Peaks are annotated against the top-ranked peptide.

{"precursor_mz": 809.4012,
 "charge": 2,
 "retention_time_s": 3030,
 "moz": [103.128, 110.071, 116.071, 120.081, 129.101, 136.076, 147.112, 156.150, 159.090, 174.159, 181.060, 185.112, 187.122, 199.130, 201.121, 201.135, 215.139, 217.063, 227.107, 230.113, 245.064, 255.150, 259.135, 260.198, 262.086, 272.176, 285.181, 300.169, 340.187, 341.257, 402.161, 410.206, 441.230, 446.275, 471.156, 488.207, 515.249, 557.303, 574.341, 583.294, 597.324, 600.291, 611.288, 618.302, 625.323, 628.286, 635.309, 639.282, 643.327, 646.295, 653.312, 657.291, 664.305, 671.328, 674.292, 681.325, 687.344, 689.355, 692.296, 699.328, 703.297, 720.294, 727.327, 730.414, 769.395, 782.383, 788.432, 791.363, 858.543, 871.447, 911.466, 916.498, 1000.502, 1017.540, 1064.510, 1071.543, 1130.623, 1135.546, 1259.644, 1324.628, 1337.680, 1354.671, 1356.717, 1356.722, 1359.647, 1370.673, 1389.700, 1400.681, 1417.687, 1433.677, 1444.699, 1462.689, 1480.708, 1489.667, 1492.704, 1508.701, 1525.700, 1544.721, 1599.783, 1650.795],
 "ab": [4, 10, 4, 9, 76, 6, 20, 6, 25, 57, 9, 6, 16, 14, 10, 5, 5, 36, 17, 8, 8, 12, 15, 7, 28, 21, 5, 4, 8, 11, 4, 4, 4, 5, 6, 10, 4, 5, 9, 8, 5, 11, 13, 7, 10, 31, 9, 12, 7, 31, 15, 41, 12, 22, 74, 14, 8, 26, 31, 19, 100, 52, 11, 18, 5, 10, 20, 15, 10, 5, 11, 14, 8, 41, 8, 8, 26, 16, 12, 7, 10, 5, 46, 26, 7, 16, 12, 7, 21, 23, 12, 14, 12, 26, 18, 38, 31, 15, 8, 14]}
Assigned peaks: y1 +K at 147.112 | y2 +L at 260.198 | y3 +W at 446.275 | y4 +Q at 574.341 | y5 +D at 689.355 | y6 +V at 788.432 | y7 +Q at 916.498 | y8 +T at 1017.540 | y9 +L at 1130.623 | y10 +E at 1259.644 | y11 +P at 1356.717 | b2 +M(+15.99)N at 262.086 | y4-17 at 557.303 | y8-17 at 1000.502 | b2-17 at 245.064 | b4-17 at 471.156 | imm(W) at 159.090
Putative peptide: M(+15.99)NPELTQVDQWLK
Posterior probability: 99%
Mods: oxidation on M1
Formula: C71H112N18O23S
Calculated monoisotopic mass: 1616.7868 Da
Precursor mass error: +0.6 ppm
Matched intensity: 18%
Bonds covered: 11 of 12
Neutral mass: 1616.788 Da

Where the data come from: The proteins underwent trypsin digestion.